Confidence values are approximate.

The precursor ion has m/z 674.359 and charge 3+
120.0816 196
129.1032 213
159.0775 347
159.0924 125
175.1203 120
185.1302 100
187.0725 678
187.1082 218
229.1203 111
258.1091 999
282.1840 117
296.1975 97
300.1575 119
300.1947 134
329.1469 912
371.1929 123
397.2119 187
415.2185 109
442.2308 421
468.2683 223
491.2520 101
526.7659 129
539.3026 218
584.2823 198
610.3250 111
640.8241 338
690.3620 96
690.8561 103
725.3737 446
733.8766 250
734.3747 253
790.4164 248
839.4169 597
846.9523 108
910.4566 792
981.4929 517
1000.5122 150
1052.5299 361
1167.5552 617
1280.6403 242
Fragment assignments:
175.1203,y1
468.2683,y4
539.3026,y5
725.3737,y7
839.4169,y8
910.4566,y9
981.4929,y10
491.2520,y10^2
1052.5299,y11
526.7659,y11^2
1167.5552,y12
584.2823,y12^2
1280.6403,y13
640.8241,y13^2
690.3620,y14^2
733.8766,y15^2
790.4164,y16^2
846.9523,y17^2
187.0725,b2
258.1091,b3
329.1469,b4
442.2308,b5
159.0775,a2
185.1302,int(AL)
187.1082,int(SV)
229.1203,int(ID)
282.1840,int(LSV-H2O)
300.1575,int(IDA)
300.1947,int(LSV)
371.1929,int(IDAA)
415.2185,int(SVID)
734.3747,y15^2+i
Likeliest peptide: DAAALLSVIDAAANGEAGHVR, probability 0.99
Chemical formula: C85H141N27O30
Share of listed intensity explained: 90%
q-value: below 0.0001
Observed mass: 2020.055 Da
Order taken from the database: D1-A2, G15-E16, G18-V20

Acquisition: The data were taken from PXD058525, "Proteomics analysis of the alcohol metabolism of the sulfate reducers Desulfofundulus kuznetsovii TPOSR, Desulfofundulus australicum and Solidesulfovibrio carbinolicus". Conditions of this sample: material: cells; genotype: wild type; treatment: electron donor: methanol; dose: 20 mM; medium: sulfate basal medium with cobalt and vitamin B12; time: mid-exponential phase. The digest was prepared with trypsin. Instrument and fragmentation method: Orbitrap Exploris 480, HCD.